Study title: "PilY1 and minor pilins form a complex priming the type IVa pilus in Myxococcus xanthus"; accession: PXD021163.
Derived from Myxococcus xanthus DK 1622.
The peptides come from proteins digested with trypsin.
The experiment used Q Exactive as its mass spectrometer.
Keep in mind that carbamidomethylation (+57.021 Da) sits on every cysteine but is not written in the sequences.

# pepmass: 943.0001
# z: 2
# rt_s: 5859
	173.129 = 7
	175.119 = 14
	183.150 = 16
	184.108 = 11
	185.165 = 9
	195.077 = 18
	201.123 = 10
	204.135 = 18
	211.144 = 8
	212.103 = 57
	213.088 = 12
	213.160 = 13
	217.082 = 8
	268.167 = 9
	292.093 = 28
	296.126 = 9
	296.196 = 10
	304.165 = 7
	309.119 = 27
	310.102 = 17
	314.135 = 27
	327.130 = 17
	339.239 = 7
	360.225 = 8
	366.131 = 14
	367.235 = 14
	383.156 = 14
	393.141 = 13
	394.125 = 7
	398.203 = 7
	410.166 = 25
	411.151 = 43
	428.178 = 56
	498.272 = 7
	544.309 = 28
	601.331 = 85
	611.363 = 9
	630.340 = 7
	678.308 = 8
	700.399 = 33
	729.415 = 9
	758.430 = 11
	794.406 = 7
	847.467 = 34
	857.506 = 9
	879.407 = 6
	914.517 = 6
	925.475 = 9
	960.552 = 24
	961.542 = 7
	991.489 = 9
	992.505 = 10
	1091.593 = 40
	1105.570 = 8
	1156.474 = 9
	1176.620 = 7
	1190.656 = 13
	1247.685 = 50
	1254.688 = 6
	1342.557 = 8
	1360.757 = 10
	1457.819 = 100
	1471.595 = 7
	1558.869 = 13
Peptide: NPDTPIGVMLFVGPSGVGK (0.99)
Monoisotopic mass: 1883.9815 Da; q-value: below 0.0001; Protein: ATP-dependent chaperone protein ClpB (clpB, Q1D2Z9); Species: Myxococcus xanthus; Residues the ladder does not order: N1-P2, P14-S15, G16-V17, G18-K19
Ion assignments:
int PI-CO	183.150
a2	184.108
b2-NH3	195.077
y2	204.135
int PI	211.144
b2	212.103
int PD	213.088
int DT	217.082
int PIG	268.167
int PDT-H2O	296.126
int FVG	304.165
b3-H2O	309.119
b3-NH3	310.102
int PDT	314.135
b3	327.130
y4	360.225
int PIGV	367.235
int PSGVG	398.203
b4-H2O	410.166
b4-NH3	411.151
b4	428.178
int PIGVM	498.272
y6	544.309
y7	601.331
int PIGVML	611.363
b7-NH3	678.308
y8	700.399
y15²⁺	729.415
b8	794.406
y9	847.467
y10	960.552
y11	1091.593
y12	1190.656
y13	1247.685
y14	1360.757
y15	1457.819
y16	1558.869